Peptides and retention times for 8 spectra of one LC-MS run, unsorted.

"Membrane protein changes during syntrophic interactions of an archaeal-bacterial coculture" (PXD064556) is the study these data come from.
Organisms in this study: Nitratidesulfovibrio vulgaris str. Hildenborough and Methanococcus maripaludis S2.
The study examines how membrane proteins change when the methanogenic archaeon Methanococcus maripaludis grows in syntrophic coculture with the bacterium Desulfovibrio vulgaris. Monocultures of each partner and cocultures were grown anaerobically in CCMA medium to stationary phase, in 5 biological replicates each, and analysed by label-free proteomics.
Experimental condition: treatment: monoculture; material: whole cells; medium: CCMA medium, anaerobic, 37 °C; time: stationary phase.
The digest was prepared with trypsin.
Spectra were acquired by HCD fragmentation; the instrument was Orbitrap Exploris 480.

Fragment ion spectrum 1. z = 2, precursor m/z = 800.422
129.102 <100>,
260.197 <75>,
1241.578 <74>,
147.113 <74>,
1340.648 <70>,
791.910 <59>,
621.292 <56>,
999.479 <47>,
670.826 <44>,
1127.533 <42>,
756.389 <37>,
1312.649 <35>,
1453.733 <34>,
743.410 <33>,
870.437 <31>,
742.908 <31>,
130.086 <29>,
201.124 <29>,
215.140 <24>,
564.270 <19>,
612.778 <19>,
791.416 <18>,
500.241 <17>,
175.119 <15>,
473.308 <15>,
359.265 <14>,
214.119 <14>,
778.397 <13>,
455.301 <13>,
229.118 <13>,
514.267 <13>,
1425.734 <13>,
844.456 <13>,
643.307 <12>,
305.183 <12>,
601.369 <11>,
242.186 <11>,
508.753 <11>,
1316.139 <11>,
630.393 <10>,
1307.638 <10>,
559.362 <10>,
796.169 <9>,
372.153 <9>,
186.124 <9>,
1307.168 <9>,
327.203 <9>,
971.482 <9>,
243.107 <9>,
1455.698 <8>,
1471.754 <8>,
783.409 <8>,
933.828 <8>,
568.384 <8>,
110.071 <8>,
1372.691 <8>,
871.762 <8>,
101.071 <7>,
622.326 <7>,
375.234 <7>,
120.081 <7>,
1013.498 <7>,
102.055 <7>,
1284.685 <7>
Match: DIERELNEQNVLK
Estimated confidence: 0.99
Fragment ions:
- 129.102: y1-H2O
- 260.197: y2
- 1241.578: b10
- 147.113: y1
- 1340.648: b11
- 791.910: precursor-NH3^2+
- 621.292: b10^2+
- 999.479: b8
- 670.826: b11^2+
- 1127.533: b9
- 756.389: b6
- 1312.649: a11
- 1453.733: b12
- 743.410: y12^2+ M+1
- 870.437: b7
- 742.908: y12^2+
- 130.086: y1-NH3
- 201.124: a2
- 564.270: b9^2+
- 612.778: b10-NH3^2+
- 791.416: precursor-H2O^2+
- 500.241: b8^2+
- 473.308: y4
- 359.265: y3
- 214.119: internal NV
- 455.301: y4-H2O
- 229.118: b2
- 514.267: b4
- 1425.734: a12
- 844.456: y7
- 643.307: b5
- 601.369: y5
- 242.186: y2-H2O
- 372.153: internal NEQ
- 186.124: internal NV-CO
- 327.203: internal NVL
- 971.482: a8
- 243.107: internal QN
- 101.071: Imm-Q
- 102.055: Imm-E
Recorded at 25.1 min

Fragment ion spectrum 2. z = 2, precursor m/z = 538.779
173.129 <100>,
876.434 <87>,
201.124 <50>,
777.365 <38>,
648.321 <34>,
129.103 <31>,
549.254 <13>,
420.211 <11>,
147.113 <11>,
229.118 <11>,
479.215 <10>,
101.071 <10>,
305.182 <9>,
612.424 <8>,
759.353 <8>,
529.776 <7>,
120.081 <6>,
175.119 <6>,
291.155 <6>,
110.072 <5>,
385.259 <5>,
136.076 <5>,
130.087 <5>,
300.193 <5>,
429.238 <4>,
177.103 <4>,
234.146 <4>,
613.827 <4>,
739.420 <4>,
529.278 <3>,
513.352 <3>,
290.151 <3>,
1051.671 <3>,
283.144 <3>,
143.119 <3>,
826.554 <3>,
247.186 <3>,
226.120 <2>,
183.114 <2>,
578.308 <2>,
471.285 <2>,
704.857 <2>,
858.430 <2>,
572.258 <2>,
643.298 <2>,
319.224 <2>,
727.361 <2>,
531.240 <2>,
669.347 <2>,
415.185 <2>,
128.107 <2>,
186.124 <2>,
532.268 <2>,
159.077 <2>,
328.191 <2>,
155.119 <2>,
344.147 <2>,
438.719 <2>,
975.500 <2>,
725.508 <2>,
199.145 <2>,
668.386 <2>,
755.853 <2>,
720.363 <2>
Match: TVVEVEDASK
Estimated confidence: 0.99
Fragment ions:
- 173.129: a2
- 876.434: y8
- 201.124: b2
- 777.365: y7
- 648.321: y6
- 129.103: y1-H2O
- 549.254: y5
- 420.211: y4
- 147.113: y1
- 229.118: internal VE
- 305.182: y3
- 759.353: y7-H2O
- 529.776: precursor-H2O^2+
- 130.087: y1-NH3
- 300.193: b3
- 429.238: b4
- 234.146: y2
- 183.114: b2-H2O
- 858.430: y8-H2O
- 531.240: y5-H2O
- 415.185: internal VEDA
- 159.077: internal AS
- 344.147: internal VED
- 438.719: y8^2+
- 975.500: y9
- 199.145: internal VV
Recorded at 12.7 min

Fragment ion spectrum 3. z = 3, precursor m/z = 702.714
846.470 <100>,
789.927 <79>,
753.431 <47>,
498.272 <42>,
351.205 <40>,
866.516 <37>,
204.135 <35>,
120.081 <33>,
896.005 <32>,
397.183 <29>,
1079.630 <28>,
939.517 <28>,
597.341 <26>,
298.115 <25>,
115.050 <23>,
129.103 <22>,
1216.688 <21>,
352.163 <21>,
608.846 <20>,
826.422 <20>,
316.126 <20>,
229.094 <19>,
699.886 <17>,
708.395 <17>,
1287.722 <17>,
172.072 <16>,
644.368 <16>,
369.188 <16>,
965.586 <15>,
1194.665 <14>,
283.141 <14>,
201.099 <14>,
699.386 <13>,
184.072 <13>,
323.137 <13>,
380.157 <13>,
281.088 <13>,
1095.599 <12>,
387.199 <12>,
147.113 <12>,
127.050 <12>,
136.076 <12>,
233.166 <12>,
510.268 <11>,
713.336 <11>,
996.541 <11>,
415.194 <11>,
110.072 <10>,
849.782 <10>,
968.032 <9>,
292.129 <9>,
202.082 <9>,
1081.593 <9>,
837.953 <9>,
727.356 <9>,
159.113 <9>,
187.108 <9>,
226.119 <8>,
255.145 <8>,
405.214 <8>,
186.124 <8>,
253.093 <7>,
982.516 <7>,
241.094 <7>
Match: GGGGSVLYQAHNVLGVVFFGK
Estimated confidence: 0.99
Fragment ions:
- 846.470: y15^2+
- 789.927: y14^2+
- 753.431: y7
- 498.272: y4
- 351.205: y3
- 866.516: y8
- 204.135: y2
- 120.081: Imm-F
- 896.005: y16^2+
- 397.183: b6-H2O
- 1079.630: y10
- 939.517: y17^2+
- 597.341: y5
- 298.115: b5-H2O
- 115.050: b2
- 129.103: y1-H2O
- 1216.688: y11
- 608.846: y11^2+
- 316.126: b5
- 229.094: b4
- 699.886: y13-NH3^2+
- 708.395: y13^2+
- 1287.722: y12
- 172.072: b3
- 644.368: y12^2+
- 965.586: y9
- 201.099: a4
- 184.072: internal GGS-H2O
- 387.199: a6
- 147.113: y1
- 136.076: Imm-Y
- 510.268: b7-H2O
- 996.541: y19^2+
- 415.194: b6
- 110.072: Imm-H
- 968.032: y18^2+
- 292.129: internal YQ
- 202.082: internal GGS
- 837.953: y15-NH3^2+
- 187.108: y2-NH3
- 405.214: internal LYQ
- 186.124: y2-H2O
Recorded at 43.6 min

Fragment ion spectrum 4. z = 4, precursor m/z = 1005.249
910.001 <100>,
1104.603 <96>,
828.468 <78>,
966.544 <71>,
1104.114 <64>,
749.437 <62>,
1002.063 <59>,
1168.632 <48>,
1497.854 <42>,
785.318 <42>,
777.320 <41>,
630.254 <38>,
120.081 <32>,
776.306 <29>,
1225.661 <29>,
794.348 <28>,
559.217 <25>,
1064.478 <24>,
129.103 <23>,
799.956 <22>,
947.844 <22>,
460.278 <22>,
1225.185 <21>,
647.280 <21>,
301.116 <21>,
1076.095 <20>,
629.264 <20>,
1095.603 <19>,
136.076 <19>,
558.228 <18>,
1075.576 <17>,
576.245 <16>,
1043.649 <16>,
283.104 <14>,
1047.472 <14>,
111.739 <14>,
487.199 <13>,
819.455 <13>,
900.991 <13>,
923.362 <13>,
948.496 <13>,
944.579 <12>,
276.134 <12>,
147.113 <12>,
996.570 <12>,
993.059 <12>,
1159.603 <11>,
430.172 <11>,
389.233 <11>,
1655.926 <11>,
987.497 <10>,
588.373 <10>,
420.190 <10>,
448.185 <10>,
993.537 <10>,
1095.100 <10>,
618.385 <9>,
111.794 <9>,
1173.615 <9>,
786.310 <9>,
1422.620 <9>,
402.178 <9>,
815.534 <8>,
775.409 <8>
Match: EGNFGAAFGNVDENM[Oxidation]LEGFALYGTPEEVVEKVKALEK
Estimated confidence: 0.99
Fragment ions:
- 910.001: y16^2+
- 828.468: y15^2+
- 966.544: y17^2+
- 1104.114: y20^2+
- 749.437: y13^2+
- 1002.063: y18^2+
- 1168.632: y21^2+
- 1497.854: y13
- 777.320: b8-NH3
- 630.254: b7-NH3
- 120.081: Imm-F
- 794.348: b8
- 559.217: b6-NH3
- 1064.478: b11
- 129.103: y1-H2O
- 799.956: y14^2+
- 460.278: y4
- 1225.185: y22^2+
- 647.280: b7
- 301.116: b3
- 629.264: b7-H2O
- 1095.603: y20-NH3^2+
- 136.076: Imm-Y
- 558.228: b6-H2O
- 576.245: b6
- 1043.649: y9
- 283.104: b3-H2O
- 1047.472: b11-NH3
- 487.199: b5-H2O
- 819.455: y15-H2O^2+
- 900.991: y16-H2O^2+
- 944.579: y8
- 276.134: internal FGA
- 147.113: y1
- 993.059: y18-H2O^2+
- 430.172: b4-H2O
- 1655.926: y15
- 588.373: y5
- 420.190: a4
- 448.185: b4
- 993.537: y18-NH3^2+
- 1095.100: y20-H2O^2+
- 815.534: y7
Recorded at 47.3 min

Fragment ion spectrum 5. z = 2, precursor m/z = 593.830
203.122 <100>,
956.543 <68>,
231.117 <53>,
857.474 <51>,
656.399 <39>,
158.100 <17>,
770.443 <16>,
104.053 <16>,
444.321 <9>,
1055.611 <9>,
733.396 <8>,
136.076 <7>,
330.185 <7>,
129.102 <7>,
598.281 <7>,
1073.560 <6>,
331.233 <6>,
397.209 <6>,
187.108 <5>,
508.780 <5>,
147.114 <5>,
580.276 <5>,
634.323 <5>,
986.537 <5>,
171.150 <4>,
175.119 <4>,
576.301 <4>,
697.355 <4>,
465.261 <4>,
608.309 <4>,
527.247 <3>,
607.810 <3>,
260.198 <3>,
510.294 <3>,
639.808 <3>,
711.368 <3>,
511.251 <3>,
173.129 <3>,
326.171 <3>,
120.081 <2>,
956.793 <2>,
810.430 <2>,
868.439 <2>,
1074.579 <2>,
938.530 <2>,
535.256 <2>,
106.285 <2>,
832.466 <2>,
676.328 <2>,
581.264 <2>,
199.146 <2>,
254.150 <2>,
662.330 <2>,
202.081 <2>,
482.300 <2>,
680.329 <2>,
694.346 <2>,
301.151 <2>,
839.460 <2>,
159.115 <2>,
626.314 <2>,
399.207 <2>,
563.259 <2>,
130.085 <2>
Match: MVVSNPDLALK
Estimated confidence: 0.99
Fragment ions:
- 203.122: a2
- 956.543: y9
- 231.117: b2
- 857.474: y8
- 656.399: y6
- 770.443: y7
- 104.053: Imm-M
- 444.321: y4
- 1055.611: y10
- 330.185: b3
- 129.102: y1-H2O
- 331.233: y3
- 397.209: internal PDLA
- 187.108: internal VS
- 147.114: y1
- 171.150: internal VV-CO
- 260.198: y2
- 510.294: internal PDLAL
- 326.171: internal PDL
- 938.530: y9-H2O
- 199.146: internal VV
- 202.081: internal SN
- 301.151: internal VSN
- 839.460: y8-H2O
- 159.115: internal VS-CO
- 399.207: b4-H2O
- 130.085: y1-NH3
Further peaks fit a co-eluting peptide: ISGPVVVAEGMK/2 at m/z 593.83, with y5 535.256, y6 634.323, y7 733.396, y8 832.466, y10 986.537
Recorded at 24.7 min

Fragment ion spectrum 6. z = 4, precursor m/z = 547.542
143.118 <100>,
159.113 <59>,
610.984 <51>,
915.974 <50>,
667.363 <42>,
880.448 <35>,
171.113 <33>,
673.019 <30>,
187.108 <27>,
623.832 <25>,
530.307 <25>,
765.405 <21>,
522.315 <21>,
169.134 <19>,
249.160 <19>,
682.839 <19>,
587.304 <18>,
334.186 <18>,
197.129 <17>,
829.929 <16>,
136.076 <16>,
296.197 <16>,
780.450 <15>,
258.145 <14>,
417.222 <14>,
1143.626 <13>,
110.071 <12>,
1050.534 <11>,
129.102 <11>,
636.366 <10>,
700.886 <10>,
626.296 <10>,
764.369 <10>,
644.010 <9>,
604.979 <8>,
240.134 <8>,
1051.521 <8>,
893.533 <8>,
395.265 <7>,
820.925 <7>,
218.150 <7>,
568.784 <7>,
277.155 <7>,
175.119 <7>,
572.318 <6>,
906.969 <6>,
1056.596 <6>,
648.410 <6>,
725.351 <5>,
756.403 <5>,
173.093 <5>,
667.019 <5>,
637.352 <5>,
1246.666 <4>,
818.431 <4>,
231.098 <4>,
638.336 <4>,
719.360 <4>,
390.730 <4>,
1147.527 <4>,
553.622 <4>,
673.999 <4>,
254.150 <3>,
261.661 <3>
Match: AVSVATEEEKSYLIHIQNR
Estimated confidence: 0.99
Fragment ions:
- 143.118: a2
- 159.113: internal VS-CO
- 610.984: y15^3+
- 915.974: y15^2+
- 667.363: y5
- 880.448: y14^2+
- 171.113: b2
- 673.019: y17^3+
- 187.108: internal VS
- 530.307: y4
- 765.405: y12^2+
- 249.160: internal YL-CO
- 587.304: y14^3+
- 334.186: y5^2+
- 829.929: y13^2+
- 136.076: Imm-Y
- 780.450: y6
- 258.145: b3
- 417.222: y3
- 1143.626: y9
- 110.071: Imm-H
- 636.366: y10^2+
- 700.886: y11^2+
- 644.010: y16^3+
- 240.134: b3-H2O
- 893.533: y7
- 277.155: internal YL
- 175.119: y1
- 572.318: y9^2+
- 906.969: y15-H2O^2+
- 1056.596: y8
- 756.403: y12-H2O^2+
- 173.093: internal AT
- 231.098: internal TE
- 390.730: y6^2+
- 553.622: y13^3+
Recorded at 24.6 min

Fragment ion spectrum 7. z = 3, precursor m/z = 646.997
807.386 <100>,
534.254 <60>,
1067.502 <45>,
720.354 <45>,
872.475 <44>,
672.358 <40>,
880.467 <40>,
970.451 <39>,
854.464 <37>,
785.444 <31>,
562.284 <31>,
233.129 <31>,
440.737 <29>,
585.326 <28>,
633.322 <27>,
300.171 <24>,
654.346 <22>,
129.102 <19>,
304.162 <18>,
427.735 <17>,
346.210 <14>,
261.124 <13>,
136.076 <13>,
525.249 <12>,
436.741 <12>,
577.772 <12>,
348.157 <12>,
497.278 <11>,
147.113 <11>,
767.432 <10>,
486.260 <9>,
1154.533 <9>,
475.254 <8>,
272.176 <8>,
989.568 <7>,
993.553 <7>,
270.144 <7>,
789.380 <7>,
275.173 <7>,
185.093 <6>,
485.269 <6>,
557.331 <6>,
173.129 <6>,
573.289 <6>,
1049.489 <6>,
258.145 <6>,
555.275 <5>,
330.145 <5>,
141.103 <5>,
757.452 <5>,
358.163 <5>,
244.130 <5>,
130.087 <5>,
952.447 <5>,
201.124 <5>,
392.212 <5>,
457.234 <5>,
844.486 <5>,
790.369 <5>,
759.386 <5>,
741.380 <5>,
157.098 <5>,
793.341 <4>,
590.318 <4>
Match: KDEIVSISPYSSASEAQK
Estimated confidence: 0.99
Fragment ions:
- 807.386: y8
- 534.254: y10^2+
- 1067.502: y10
- 720.354: y7
- 872.475: b8
- 672.358: b6
- 970.451: y9
- 854.464: b8-H2O
- 785.444: b7
- 562.284: y5
- 233.129: internal PY-CO
- 585.326: b5
- 633.322: y6
- 654.346: b6-H2O
- 129.102: y1-H2O
- 427.735: b8-H2O^2+
- 346.210: y3
- 261.124: internal PY
- 136.076: Imm-Y
- 525.249: y10-H2O^2+
- 436.741: b8^2+
- 577.772: y11^2+
- 348.157: internal SPY
- 147.113: y1
- 767.432: b7-H2O
- 486.260: b4
- 1154.533: y11
- 475.254: y4
- 789.380: y8-H2O
- 275.173: y2
- 185.093: internal SP
- 485.269: b9^2+
- 557.331: a5
- 173.129: internal SI-CO
- 1049.489: y10-H2O
- 258.145: y2-NH3
- 330.145: internal SPY-H2O
- 757.452: a7
- 358.163: internal DEI
- 244.130: b2
- 130.087: y1-NH3
- 952.447: y9-H2O
- 201.124: internal SI
- 457.234: internal DEIV
- 844.486: a8
- 157.098: internal SP-CO
Recorded at 21.2 min

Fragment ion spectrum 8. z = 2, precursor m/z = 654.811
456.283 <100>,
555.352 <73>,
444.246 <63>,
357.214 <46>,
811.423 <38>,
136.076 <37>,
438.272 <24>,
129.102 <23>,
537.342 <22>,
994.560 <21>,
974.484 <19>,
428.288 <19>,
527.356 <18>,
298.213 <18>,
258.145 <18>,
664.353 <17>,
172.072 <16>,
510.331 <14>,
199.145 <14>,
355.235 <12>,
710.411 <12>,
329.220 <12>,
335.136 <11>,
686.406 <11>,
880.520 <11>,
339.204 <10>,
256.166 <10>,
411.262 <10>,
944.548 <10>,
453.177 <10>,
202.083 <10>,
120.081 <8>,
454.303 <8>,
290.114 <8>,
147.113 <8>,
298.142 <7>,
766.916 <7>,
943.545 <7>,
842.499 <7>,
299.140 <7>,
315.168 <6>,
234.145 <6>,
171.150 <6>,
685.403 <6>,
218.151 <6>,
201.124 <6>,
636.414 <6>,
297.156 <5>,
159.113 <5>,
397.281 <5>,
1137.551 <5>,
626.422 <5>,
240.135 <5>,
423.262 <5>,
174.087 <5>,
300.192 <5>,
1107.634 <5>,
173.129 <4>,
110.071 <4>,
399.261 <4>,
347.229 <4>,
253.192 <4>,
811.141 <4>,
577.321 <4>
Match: GNYYFSTEISK
Estimated confidence: 0.99
Fragment ions:
- 811.423: y7
- 136.076: Imm-Y
- 129.102: y1-H2O
- 974.484: y8
- 664.353: y6
- 172.072: b2
- 329.220: y3-H2O
- 335.136: b3
- 120.081: Imm-F
- 147.113: y1
- 234.145: y2
- 1137.551: y9
- 347.229: y3
- 577.321: y5
Further peaks fit a co-eluting peptide: NSINGISTVYIK/2 at m/z 654.87, with b2 202.083, b3 315.168, y3 423.262, y6 710.411, y8 880.520, y9 994.560
Recorded at 26.2 min